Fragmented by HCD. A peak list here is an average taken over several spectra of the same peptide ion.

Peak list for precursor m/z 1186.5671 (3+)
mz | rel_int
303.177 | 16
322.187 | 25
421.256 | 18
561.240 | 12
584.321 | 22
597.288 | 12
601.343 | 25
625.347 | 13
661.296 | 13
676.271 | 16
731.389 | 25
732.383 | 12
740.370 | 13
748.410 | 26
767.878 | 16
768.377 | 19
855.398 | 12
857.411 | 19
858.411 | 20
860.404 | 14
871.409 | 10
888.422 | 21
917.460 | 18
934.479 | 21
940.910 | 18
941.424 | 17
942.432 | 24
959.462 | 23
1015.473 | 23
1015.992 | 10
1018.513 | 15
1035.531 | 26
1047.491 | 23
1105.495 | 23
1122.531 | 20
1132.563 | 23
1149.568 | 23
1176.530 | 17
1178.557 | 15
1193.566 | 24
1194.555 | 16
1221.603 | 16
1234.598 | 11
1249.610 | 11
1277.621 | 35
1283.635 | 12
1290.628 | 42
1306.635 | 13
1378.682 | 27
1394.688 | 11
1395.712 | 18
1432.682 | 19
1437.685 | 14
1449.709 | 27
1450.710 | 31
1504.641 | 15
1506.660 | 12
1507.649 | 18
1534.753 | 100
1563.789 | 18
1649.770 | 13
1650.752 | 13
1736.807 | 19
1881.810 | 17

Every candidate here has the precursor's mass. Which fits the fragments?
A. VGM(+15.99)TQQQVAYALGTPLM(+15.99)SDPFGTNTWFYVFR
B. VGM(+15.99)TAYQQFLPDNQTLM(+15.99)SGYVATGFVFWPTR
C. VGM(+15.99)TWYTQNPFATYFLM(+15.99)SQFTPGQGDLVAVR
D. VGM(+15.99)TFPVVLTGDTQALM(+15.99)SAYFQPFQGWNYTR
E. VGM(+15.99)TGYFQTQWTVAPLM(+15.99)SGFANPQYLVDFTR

A - VGM(+15.99)TQQQVAYALGTPLM(+15.99)SDPFGTNTWFYVFR.

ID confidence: 0.99
Fragment ions: y12+ 1534.75, y10+ 1290.63, y2+ 322.19, y5+ 731.39, y15++ 942.43, b11+ 1193.57, b10-NH3+ 1105.50, y17++ 1047.49, y8+ 1132.56, b9+ 959.46, y4+ 584.32, b8+ 888.42, b10+ 1122.53, y14+ 1736.81, y12++ 13C 768.38, y3+ 421.26, y6+ 917.46, b11-NH3+ 1176.53, y12++ 767.88, b11+ 13C 1194.56, y7+ 1018.51, y11+ 1437.69, y14-NH3++ 860.40, y13+ 13C 1650.75, y13+ 1649.77, b12+ 1306.64, b6+ 661.30, y5+ 13C 732.38, b8-NH3+ 871.41